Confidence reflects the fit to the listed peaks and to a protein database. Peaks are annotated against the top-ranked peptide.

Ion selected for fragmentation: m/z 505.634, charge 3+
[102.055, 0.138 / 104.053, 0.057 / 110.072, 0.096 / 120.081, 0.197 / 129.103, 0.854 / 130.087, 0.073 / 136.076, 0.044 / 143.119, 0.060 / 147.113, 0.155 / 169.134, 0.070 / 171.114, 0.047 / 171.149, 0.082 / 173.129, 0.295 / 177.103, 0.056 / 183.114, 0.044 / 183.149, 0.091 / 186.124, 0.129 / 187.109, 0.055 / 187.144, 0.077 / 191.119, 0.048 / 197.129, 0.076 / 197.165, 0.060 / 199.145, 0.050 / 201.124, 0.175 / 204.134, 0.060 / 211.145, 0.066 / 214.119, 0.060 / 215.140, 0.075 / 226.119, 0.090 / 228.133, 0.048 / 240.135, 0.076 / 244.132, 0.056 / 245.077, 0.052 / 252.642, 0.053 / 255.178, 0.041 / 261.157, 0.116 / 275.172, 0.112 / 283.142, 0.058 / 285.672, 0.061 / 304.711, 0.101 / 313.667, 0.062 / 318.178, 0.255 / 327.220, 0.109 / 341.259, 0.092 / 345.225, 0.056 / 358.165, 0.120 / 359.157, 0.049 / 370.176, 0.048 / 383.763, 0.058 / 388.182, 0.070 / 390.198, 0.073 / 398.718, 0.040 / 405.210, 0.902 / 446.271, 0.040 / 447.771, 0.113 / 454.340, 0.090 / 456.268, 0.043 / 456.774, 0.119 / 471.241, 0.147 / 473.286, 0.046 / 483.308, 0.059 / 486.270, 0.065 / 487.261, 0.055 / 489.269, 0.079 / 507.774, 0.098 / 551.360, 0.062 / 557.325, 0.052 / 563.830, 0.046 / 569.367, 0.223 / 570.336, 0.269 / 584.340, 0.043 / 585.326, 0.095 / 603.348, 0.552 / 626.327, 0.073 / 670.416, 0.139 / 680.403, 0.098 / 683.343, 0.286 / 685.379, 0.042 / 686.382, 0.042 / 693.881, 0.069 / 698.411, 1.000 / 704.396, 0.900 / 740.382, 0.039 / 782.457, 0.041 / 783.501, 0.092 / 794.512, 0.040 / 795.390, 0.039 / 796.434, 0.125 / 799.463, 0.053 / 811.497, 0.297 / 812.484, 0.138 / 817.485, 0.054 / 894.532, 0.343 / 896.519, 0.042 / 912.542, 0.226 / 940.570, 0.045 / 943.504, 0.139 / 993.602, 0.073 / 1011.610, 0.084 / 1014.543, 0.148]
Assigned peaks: 147.113 y1 +K, 261.157 y2 +N, 318.178 y3 +G, 405.210 y4 +S, 252.642 y5(2+) +V, 603.348 y6 +V, 704.396 y7 +T, 817.485 y8 +I, 341.259 b3 +KVI, 454.340 b4 +L, 569.367 b5 +D, 698.411 b6 +E, 811.497 b7 +I, 912.542 b8 +T, 456.774 b8(2+), 1011.610 b9 +V, 129.103 y1-18, 130.087 y1-17, 244.132 y2-17, 388.182 y4-17, 486.270 y5-18, 686.382 y7-18, 799.463 y8-18, 685.379 y13-17(2+), 211.145 b2-17, 551.360 b5-18, 680.403 b6-18, 894.532 b8-18, 447.771 b8-18(2+), 993.602 b9-18, 670.416 a6, 783.501 a7, 171.149 int VV-28, 173.129 int TV-28, 183.114 int TV-18, 187.109 int VS, 187.144 int IT-28, 197.129 int IT-18, 199.145 int VV, 201.124 int TV, 215.140 int IT, 245.077 int DE, 102.055 E immonium
Sequence: KVILDEITVVSGNK (99%)
Modifications: none | Calculated mass: 1513.8716 Da | Explained intensity: 65% | Cleavages seen: 11 of 13 | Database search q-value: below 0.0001 | From protein: Putative (R)-citramalate synthase CimA (cimA, Q6LYH3) | Location: 375-388 | Precursor neutral mass: 1513.880 Da | Order not shown by the fragments: K1-I3

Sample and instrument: The study covers Nitratidesulfovibrio vulgaris str. Hildenborough and Methanococcus maripaludis S2. Experimental condition: treatment: monoculture; material: whole cells; medium: CCMA medium, anaerobic, 37 °C; time: stationary phase. Proteins were cut into peptides with trypsin. How were the spectra acquired? On Orbitrap Exploris 480, using HCD.